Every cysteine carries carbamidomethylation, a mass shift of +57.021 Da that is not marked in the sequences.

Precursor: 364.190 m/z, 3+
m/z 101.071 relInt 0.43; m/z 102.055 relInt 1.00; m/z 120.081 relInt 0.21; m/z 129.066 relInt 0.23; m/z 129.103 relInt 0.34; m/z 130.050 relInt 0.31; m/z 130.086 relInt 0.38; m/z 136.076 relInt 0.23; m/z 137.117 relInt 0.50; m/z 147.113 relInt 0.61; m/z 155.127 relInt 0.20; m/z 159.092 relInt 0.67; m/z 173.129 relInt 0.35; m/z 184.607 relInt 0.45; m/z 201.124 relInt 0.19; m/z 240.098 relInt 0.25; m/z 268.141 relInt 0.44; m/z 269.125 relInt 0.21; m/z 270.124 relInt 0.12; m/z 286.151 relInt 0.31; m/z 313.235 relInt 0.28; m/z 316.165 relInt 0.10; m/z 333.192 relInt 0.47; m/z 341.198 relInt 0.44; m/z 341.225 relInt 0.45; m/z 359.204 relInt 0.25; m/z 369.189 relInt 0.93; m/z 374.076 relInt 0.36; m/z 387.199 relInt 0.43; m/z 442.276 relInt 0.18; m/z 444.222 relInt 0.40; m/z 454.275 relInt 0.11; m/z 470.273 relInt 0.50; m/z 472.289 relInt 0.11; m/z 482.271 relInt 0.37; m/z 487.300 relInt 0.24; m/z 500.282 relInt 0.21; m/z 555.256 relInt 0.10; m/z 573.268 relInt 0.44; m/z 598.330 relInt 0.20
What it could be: {"ERTLEEWK": 0.99}
Formula: C48H75N13O16
Calculated mass: 1089.5455 Da
Share of listed intensity explained: 55%
Bonds covered: 5 of 7
Residues whose order the peaks leave open: E1-R2
Annotated peaks: 147.113 [y1 +K], 333.192 [y2 +W], 286.151 [b2 +ER], 387.199 [b3 +T], 500.282 [b4 +L], 129.103 [y1-H2O], 130.086 [y1-NH3], 316.165 [y2-NH3], 444.222 [y3-H2O], 573.268 [y4-H2O], 268.141 [b2-H2O], 269.125 [b2-NH3], 369.189 [b3-H2O], 482.271 [b4-H2O], 102.055 [a1], 359.204 [a3], 472.289 [a4], 159.092 [imm W]

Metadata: Species sampled: Homo sapiens. Enzyme: trypsin. The spectra were recorded with HCD fragmentation.